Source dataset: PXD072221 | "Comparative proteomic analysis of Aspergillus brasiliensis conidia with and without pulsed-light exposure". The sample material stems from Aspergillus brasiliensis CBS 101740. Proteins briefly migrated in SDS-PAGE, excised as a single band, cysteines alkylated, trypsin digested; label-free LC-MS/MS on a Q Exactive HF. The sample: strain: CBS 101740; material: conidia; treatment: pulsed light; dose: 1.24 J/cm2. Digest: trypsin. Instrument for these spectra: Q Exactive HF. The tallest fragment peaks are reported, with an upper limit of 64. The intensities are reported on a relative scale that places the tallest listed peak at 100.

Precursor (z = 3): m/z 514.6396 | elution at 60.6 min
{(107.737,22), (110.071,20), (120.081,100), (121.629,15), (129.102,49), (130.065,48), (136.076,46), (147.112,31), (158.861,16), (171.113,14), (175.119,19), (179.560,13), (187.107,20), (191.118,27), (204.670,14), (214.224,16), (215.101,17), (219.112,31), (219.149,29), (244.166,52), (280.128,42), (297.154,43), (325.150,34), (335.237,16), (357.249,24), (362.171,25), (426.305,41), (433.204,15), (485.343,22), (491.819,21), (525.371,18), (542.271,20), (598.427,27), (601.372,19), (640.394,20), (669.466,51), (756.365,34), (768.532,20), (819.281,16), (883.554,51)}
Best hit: QNVAFVDVAIKLPK (very strong, 99%)
Formula: C72H120N18O19; Calculated mass: 1540.8977 Da; Mass error: -0.5 ppm; Share of listed intensity explained: 64%; Protein match: DUF1682 domain protein (ASPBRDRAFT_126970, A0A1L9UGQ9); Protein positions: 155-168; Order taken from the database: Q1-F5
Peak identities: imm. F = 120.081; y(1)-H2O = 129.102; y(1) = 147.112; int VA = 171.113; int VD-CO = 187.107; int AF-CO = 191.118; int VD = 215.101; int AF = 219.112; y(2) = 244.166; b(3)-NH3 = 325.150; y(6)^2 = 335.237; y(3) = 357.249; int FVD = 362.171; int AIKL = 426.305; int AFVD = 433.204; y(4) = 485.343; y(9)^2 = 491.819; b(5)-H2O = 542.271; y(5) = 598.427; y(6) = 669.466; b(7)-H2O = 756.365; y(7) = 768.532; y(8) = 883.554